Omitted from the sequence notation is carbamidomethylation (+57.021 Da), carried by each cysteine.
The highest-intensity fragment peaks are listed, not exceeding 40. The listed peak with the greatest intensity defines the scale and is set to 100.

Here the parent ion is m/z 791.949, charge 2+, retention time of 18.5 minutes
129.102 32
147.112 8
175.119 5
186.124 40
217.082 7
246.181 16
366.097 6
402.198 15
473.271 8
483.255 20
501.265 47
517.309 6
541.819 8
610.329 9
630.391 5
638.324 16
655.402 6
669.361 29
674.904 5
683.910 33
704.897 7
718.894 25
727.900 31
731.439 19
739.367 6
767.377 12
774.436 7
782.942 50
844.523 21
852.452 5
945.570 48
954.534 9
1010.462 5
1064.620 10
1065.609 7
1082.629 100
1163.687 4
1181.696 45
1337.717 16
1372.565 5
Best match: SEGKVHTLTLRDVK (prob. 99%)
Intensity explained: 88%; Source protein: Titin (TTN, Q8WZ42); Position in protein: 13172-13185; Protein's organism: Homo sapiens; Precursor neutral mass: 1581.883 Da
Peak annotations:
129.102 32 y1-H2O
147.112 8 y1
175.119 5 ?
186.124 40 internal GK
217.082 7 b2
246.181 16 y2
366.097 6 ?
402.198 15 b4
473.271 8 a5
483.255 20 b5-H2O
501.265 47 b5
517.309 6 y4
541.819 8 y9^2
610.329 9 a6
630.391 5 y5
638.324 16 b6
655.402 6 y11^2
669.361 29 b12^2
674.904 5 y12-H2O^2
683.910 33 y12^2
704.897 7 ?
718.894 25 b13^2
727.900 31 ?
731.439 19 y6
739.367 6 b7
767.377 12 ?
774.436 7 ?
782.942 50 parent-H2O^2
844.523 21 y7
852.452 5 b8
945.570 48 y8
954.534 9 ?
1010.462 5 ?
1064.620 10 y9-H2O
1065.609 7 y9-NH3
1082.629 100 y9
1163.687 4 y10-H2O
1181.696 45 y10
1337.717 16 b12
1372.565 5 ?

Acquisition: The biological source of the sample is Homo sapiens. Conditions of this sample: material: right atrium biopsy; clinical group: mitral valve regurgitation; fraction: 11. The proteins had been digested by trypsin. The mass spectrometer used was Q Exactive, with HCD as the fragmentation method.